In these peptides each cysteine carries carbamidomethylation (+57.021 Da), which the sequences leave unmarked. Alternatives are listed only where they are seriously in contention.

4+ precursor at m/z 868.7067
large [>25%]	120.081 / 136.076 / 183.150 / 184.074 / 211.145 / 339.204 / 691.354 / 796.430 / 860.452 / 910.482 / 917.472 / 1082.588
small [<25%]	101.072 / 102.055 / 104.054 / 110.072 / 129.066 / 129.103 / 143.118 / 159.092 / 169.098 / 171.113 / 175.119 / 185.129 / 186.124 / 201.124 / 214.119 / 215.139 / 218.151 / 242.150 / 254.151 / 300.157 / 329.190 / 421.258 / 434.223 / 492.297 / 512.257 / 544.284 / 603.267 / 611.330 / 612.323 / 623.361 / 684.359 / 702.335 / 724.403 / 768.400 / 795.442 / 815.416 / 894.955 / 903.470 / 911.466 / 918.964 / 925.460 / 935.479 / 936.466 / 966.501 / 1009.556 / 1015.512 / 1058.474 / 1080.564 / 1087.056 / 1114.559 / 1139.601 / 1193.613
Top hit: IVAHAFEIIHLM(+15.99)TDQNPIQIAVDAIVNCGPR - probable, 90%
Formula: C153H247N43O45S2
Mass error: +5.0 ppm
Matched intensity: 25%
Bond coverage: 10 of 30
Species: Neurospora crassa
Neutral mass: 3470.798 Da
Stretches of unproven order: I1-H4, F6-E7, I8-L11, M12-N16, P17-A24, N27-C28, G29-P30
Explained peaks: 101.07 imm. Q, 102.06 imm. E, 104.05 imm. M, 110.07 imm. H, 120.08 imm. F, 175.12 y1, 300.16 int. DAI, 329.19 y3, 339.20 int. PIQ, 421.26 b4, 492.30 b5, 603.27 y5, 702.34 y6, 768.40 b7, 815.42 y7, 860.45 y16-17^2+, 925.46 b16^2+, 1114.56 y20^2+

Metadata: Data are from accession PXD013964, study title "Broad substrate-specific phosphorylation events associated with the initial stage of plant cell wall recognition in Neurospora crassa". The sample was prepared from Neurospora crassa. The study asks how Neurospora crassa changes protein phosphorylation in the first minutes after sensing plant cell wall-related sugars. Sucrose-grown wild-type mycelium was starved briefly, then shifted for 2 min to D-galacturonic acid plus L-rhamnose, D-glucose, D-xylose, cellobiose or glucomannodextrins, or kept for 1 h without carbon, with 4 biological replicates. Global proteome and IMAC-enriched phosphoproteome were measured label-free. Conditions of this sample: strain: FGSC 2489; genotype: wild type; medium: Vogel's salts, pre-grown on 2% sucrose; treatment: D-xylose; dose: 2 mM; time: 2 minute. For digestion, trypsin was used. MS instrument: Q Exactive.